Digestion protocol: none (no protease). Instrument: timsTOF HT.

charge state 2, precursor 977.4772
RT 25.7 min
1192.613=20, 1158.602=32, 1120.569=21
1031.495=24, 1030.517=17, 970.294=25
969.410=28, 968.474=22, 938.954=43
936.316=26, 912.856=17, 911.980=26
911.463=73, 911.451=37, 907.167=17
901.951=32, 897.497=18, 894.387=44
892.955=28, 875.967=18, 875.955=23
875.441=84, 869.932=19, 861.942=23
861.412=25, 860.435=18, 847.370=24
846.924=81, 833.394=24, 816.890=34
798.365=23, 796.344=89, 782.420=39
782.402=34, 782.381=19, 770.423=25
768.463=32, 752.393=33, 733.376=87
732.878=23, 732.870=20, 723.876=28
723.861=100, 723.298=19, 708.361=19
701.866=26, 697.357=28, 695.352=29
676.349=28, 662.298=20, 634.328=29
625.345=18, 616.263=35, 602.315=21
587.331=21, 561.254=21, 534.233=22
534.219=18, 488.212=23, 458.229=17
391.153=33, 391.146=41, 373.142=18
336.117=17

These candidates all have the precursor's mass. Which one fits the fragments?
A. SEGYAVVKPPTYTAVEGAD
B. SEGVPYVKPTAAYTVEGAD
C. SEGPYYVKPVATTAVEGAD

C

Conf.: 99%
Fragment matches: 391.146 -> y4; 561.254 -> y6; 662.298 -> y7; 1030.517 -> y11; 1158.602 -> y12; 534.219 -> b5; 796.344 -> b7; 1120.569 -> b10; 697.357 -> b13^2; 732.870 -> b14^2; 782.402 -> b15^2; 846.924 -> b16^2; 875.441 -> b17^2; 373.142 -> y4-H2O; 701.866 -> y14-H2O^2; 860.435 -> y17-H2O^2; 723.861 -> b14-H2O^2; 901.951 -> b18-H2O^2; 968.474 -> precursor-H2O^2